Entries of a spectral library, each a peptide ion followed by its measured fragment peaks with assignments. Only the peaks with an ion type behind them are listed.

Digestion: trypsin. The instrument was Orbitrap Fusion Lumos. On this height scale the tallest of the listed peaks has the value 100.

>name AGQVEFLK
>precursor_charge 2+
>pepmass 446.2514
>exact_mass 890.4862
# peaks
635.380 , 100 <y5> / 101.071 , 99 <a2> / 147.113 , 74 <y1> / 536.311 , 73 <y4> / 407.268 , 71 <y3> / 129.066 , 70 <b2> / 260.198 , 59 <y2> / 820.460 , 49 <y7>
376.189 , 49 <int VEF> / 186.088 , 45 <int GQ> / 373.218 , 44 <y6-H2O 2+> / 746.412 , 44 <y6-NH3> / 229.120 , 40 <int VE> / 257.126 , 37 <b3> / 129.103 , 34 <y1-H2O> / 130.087 , 32 <y1-NH3>
120.081 , 30 <Imm-F> / 518.300 , 29 <y4-H2O> / 277.120 , 24 <int EF> / 803.434 , 20 <y7-NH3> / 763.439 , 14 <y6> / 233.166 , 14 <int FL-CO> / 211.109 , 12 <int VE-H2O> / 102.055 , 11 <Imm-E>
242.187 , 10 <y2-H2O> / 200.140 , 9 <int QV-CO> / 249.125 , 9 <int EF-CO> / 357.179 , 9 <int QVE> / 745.427 , 8 <y6-H2O> / 339.168 , 8 <b4-NH3> / 285.158 , 8 <int GQV> / 261.161 , 7 <int FL>
414.200 , 7 <int GQVE> / 201.124 , 6 <int VE-CO> / 228.135 , 6 <int QV> / 158.093 , 5 <int GQ-CO> / 402.221 , 5 <y7-NH3 2+> / 504.249 , 5 <int QVEF>
Estimated confidence: 99%